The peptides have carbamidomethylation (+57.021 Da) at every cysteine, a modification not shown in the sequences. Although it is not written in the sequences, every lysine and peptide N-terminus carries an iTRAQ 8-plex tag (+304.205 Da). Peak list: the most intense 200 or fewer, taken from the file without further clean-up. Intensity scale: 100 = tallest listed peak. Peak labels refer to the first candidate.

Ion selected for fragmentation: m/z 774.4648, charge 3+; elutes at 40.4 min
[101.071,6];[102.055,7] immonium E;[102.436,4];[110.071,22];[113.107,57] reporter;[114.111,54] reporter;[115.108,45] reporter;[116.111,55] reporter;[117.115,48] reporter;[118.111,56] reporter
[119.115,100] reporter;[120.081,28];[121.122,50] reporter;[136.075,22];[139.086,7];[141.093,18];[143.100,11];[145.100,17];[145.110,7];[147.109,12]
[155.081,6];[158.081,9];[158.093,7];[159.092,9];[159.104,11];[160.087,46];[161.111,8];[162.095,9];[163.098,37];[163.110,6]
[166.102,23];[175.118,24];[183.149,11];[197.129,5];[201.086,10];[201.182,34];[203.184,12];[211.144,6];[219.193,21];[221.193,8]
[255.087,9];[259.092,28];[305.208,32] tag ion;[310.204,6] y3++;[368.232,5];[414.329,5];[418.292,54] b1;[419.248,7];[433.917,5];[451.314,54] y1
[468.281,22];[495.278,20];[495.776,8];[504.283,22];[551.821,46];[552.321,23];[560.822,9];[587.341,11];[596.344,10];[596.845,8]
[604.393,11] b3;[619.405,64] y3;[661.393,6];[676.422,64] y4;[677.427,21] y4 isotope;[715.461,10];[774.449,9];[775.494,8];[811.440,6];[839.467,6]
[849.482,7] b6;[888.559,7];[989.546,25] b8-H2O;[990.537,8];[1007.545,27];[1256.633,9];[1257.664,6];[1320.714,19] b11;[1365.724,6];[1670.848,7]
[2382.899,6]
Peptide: ISVGSTGTIAEILVGPAK
Estimated confidence: strong, 90%
Modifications: only the fixed ones
Cleavages seen: 7 of 17
Protein match: Inosine-5'-monophosphate dehydrogenase (MAE_54850, B0JGP1)
Position in protein: 315-332
Organism: Microcystis aeruginosa
Observed mass: 2320.373 Da
Order not shown by the fragments: S2-V3, G4-T6, G7-E11, I12-V14, P16-A17

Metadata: Organism(s): Microcystis aeruginosa. Sample details: strain: FACHB-905; material: cells; medium: BG-11 with varied phosphorus; time: 7 days; mixed conditions: phosphorus 5.4 mg/L (2 replicates), 0.054 mg/L (3 replicates), 0 mg/L (3 replicates); fraction: SCX fraction 8. The protease here was trypsin. Run on Q Exactive HF, fragmented with HCD.